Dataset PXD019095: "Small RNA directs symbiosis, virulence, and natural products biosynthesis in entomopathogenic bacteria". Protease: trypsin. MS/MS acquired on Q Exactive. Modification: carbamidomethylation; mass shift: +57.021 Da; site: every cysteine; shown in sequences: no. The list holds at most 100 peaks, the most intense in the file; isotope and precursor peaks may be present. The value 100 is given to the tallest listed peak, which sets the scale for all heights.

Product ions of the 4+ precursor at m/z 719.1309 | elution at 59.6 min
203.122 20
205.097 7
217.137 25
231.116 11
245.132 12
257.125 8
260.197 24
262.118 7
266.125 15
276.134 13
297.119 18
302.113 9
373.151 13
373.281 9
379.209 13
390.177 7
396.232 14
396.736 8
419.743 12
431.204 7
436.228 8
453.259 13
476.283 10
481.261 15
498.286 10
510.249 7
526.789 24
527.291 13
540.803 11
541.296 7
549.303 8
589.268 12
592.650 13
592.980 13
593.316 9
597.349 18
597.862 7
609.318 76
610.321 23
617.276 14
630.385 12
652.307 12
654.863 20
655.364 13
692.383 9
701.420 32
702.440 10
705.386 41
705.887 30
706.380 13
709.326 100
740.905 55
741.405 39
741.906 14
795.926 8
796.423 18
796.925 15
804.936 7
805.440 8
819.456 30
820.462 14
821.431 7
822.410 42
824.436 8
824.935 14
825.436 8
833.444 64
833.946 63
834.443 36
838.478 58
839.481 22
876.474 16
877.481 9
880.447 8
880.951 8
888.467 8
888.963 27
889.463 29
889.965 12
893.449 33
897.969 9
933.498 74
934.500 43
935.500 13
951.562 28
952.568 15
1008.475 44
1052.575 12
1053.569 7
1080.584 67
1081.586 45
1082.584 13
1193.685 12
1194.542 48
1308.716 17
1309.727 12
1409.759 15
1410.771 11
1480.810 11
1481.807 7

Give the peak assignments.
203.12,a2
205.10,int. GF
231.12,b2
257.13,int. GQA
260.20,y2
262.12,int. GGF
266.13,int. HQ
276.13,int. FQ
373.28,y3
379.21,int. IHQ
390.18,int. GGFQ
419.74,y7++
453.26,a4
476.28,y8++
481.26,b4
510.25,int. MIHQ
597.35,y10++
609.32,b5
610.32,b5 isotope
630.39,y5
654.86,y11++
655.36,y11++ isotope
701.42,y6
705.39,y12++
705.89,y12++ isotope
706.38,y12++ 2nd isotope
740.91,y13++
741.41,y13++ isotope
741.91,y13++ 2nd isotope
795.93,y14-H2O++
796.42,y14-NH3++
796.93,y14-NH3++ isotope
804.94,y14++
805.44,y14++ isotope
819.46,b7
820.46,b7 isotope
824.44,y15-H2O++
824.94,y15-NH3++
825.44,y15-NH3++ isotope
833.44,y15++
833.95,y15++ isotope
834.44,y15++ 2nd isotope
838.48,y7
839.48,y7 isotope
876.47,b8
877.48,b8 isotope
933.50,b9
934.50,b9 isotope
935.50,b9 2nd isotope
951.56,y8
952.57,y8 isotope
1193.69,y10
1308.72,y11
1309.73,y11 isotope
1409.76,y12
1410.77,y12 isotope
1480.81,y13
1481.81,y13 isotope

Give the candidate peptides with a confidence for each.
VMIHQPLGGFQGQATDIEIHAQEILK
Confidence: secure, 99%
Runners-up: none
Apparently also in the isolation window: LMWDAIGSEFGGR (2+, m/z 719.84): b2 245.13, y4 436.23, b5 617.28, y6 652.31, y7 709.33, y8 822.41, y9 893.45, y10 1008.48, y11 1194.54